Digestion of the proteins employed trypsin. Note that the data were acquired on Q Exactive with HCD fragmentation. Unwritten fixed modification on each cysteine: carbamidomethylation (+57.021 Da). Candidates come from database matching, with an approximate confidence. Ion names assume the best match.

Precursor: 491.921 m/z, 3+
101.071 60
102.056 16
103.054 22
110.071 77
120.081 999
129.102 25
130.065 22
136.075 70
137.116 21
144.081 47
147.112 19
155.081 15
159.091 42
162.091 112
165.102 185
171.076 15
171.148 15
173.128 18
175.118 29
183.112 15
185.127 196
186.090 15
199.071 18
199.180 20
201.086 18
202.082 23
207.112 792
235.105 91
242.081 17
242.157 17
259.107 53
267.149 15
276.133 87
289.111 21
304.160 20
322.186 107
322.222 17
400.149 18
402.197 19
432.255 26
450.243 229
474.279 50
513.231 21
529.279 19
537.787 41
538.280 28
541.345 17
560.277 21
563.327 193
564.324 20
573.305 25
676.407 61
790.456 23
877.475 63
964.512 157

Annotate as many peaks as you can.
185.127 → y1 +R(+10.01)
322.186 → y2 +H
450.243 → y3 +Q
563.327 → y4 +I
676.407 → y5 +L
790.456 → y6 +N
877.475 → y7 +S
964.512 → y8 +S
235.105 → b2 +SF
537.787 → y9-H2O++
538.280 → y9-NH3++
207.112 → a2
202.082 → SN internal
276.133 → FQ internal
289.111 → SSN internal
402.197 → SSNL internal
101.071 → Q immonium
110.071 → H immonium
120.081 → F immonium

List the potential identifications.
SFFQSSNLIQHR(+10.01)
Match confidence: 99%